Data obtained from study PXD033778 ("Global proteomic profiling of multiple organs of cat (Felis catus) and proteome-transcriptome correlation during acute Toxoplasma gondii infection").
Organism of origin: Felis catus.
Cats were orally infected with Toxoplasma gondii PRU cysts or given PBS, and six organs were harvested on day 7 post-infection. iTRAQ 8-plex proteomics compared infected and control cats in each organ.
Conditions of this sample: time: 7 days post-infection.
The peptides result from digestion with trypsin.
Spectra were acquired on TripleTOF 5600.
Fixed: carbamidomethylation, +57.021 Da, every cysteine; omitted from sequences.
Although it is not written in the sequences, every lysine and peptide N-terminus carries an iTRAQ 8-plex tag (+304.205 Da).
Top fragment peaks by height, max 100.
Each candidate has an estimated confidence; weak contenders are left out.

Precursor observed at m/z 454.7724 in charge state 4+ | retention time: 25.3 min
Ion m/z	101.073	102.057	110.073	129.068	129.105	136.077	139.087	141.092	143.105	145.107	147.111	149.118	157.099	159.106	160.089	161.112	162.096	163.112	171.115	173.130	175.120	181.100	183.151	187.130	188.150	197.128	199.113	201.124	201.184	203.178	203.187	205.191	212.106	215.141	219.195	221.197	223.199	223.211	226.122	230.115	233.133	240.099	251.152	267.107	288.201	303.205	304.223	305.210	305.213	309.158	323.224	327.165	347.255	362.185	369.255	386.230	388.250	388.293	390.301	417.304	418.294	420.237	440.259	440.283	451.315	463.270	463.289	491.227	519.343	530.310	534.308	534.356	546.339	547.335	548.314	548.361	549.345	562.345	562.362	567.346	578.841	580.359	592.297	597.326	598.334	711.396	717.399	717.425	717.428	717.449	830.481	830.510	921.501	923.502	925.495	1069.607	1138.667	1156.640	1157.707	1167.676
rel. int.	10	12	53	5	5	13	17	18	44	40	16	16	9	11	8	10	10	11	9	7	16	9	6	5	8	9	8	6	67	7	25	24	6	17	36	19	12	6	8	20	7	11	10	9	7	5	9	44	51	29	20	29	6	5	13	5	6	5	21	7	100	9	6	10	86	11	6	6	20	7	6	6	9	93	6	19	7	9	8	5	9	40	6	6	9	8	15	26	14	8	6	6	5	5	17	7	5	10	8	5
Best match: IELPTQLHEK, 99%
Modified residues: only the fixed ones
Theoretical neutral mass: 1815.0716 Da
Precursor error: -6.1 ppm
Matched intensity: 38%
Cleavages seen: 8 of 9
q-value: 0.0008
Precursor neutral mass: 1815.060 Da
Peaks accounted for: 418.294 = b1+, 547.335 = b2+, 451.315 = y1+, 110.073 = H immonium, 305.213 = cleaved tag, 580.359 = y2+, 327.165 = internal PTQ, 309.158 = internal PTQ-H2O, 717.425 = y3+, 390.301 = a1+, 519.343 = a2+, 1156.640 = y7+, 562.345 = y2-H2O+, 578.841 = y7++, 530.310 = y6++, 830.510 = y4+, 386.230 = y7+++, 1138.667 = y7-H2O+